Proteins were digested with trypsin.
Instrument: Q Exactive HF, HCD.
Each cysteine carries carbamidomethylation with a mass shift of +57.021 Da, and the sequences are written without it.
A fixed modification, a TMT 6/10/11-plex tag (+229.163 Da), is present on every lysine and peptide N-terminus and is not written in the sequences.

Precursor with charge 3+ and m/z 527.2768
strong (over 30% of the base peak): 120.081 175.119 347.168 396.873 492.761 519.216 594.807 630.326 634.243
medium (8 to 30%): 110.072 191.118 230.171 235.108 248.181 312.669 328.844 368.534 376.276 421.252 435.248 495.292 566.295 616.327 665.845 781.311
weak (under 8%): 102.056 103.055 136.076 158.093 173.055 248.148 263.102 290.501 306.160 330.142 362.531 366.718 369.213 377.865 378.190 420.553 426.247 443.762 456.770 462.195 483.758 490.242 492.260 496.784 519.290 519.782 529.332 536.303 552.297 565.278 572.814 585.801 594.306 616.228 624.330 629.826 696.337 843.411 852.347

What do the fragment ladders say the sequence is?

Precursor m/z = 527.2768, charge = 3+, neutral mass = 1578.809 Da.

Reading the y ions from the C-terminus, with water plus a proton (19.018) as the start:
y1 376.276: +357.258 = K(+229.16)
y2 536.303: +160.027 = C(+57.02)
y3 696.337: +160.034 = C(+57.02)
y4 843.411: +147.074 = F
Between the last y ion and the whole peptide (MH+): 736.40 = a gap, not read here

b series (read from the N-terminus; start 1.007, a proton):
b2 495.292: +494.285 = a gap that could be H + Q, after taking off the terminal +229.16
b3 624.330: +129.038 = E

Joining the ladders at b 624.330 and y 843.411: 113.08 = L/I

Combined: [494.285 Da]ELFCCK. These steps give only the mass of each gap. Read L as L or I.

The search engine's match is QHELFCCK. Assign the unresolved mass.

Gap 494.285 -> [TMT6plex]-QH (494.280)
Whole peptide: calculated 1578.805 Da, measured 1578.809.

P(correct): 0.99
Labelled peaks: [(102.06, "immonium E"), (110.07, "immonium H"), (120.08, "immonium F"), (230.17, "whole tag"), (248.15, "b2 2+"), (312.67, "b3 2+"), (369.21, "b4 2+"), (376.28, "y1"), (495.29, "b2"), (536.30, "y2"), (624.33, "b3"), (696.34, "y3"), (843.41, "y4")]